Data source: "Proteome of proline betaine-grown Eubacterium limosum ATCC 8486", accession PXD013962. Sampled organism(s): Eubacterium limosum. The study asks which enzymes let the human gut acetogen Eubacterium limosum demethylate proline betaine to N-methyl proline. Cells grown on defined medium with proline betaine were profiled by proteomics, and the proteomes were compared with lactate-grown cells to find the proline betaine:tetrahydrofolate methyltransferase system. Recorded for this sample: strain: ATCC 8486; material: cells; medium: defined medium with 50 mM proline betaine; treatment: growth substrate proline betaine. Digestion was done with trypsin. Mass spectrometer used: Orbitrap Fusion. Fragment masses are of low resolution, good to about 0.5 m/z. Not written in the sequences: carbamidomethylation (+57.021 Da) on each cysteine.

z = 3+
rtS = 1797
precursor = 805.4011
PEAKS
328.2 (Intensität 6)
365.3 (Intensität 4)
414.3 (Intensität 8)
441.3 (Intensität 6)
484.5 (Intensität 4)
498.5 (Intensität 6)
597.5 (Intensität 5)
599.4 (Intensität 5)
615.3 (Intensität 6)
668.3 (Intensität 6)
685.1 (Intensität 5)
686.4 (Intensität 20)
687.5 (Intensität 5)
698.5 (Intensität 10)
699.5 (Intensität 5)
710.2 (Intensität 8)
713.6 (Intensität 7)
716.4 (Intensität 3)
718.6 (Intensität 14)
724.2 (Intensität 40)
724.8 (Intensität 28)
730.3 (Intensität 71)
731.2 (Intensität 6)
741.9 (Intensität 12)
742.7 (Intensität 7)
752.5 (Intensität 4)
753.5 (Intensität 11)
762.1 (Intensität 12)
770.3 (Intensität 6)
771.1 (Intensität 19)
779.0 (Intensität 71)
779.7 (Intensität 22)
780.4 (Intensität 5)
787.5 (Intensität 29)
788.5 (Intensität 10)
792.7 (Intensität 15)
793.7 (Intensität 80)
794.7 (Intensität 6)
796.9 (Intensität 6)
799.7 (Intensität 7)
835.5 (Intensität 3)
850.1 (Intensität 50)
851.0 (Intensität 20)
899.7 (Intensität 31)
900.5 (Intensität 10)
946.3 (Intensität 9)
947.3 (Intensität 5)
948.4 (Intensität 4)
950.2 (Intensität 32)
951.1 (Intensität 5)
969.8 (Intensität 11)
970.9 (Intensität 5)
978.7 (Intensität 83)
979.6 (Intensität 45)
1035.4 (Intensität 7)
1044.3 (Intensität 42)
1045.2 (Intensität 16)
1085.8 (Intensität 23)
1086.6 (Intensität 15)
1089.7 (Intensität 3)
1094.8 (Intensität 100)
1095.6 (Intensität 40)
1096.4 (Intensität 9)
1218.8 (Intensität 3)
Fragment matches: 835.5 (y7), 685.1 (y12^2+), 713.6 (y13^2+ +G), 741.9 (y14^2+ +G), 792.7 (y15^2+ +T), 850.1 (y16^2+ +D), 899.7 (y17^2+ +V), 950.2 (y18^2+ +T), 978.7 (y19^2+ +G), 1044.3 (y20^2+ +M), 730.3 (y21^3+ +T), 328.2 (b3 +LLT), 716.4 (b7), 710.2 (b15^2+), 441.3 (b4-18), 599.4 (b6-18), 698.5 (b7-18), 1094.8 (y21^2+ or y9), 699.5 (b7-18 iso1)
First choice: LLTMGTVDTGGGGCVCPEHVLLK [0.99]
Mods: only the fixed ones | Theoretical neutral mass: 2413.1804 Da | Precursor mass error: +0.5 ppm | Matched intensity: 42% | Bonds covered: 12 of 22 | Source protein: Carbon monoxide dehydrogenase (B2M23_08405, A0AAC9W347) | Measured neutral mass: 2413.181 Da | Order not shown by the fragments: G12-V15, P17-K23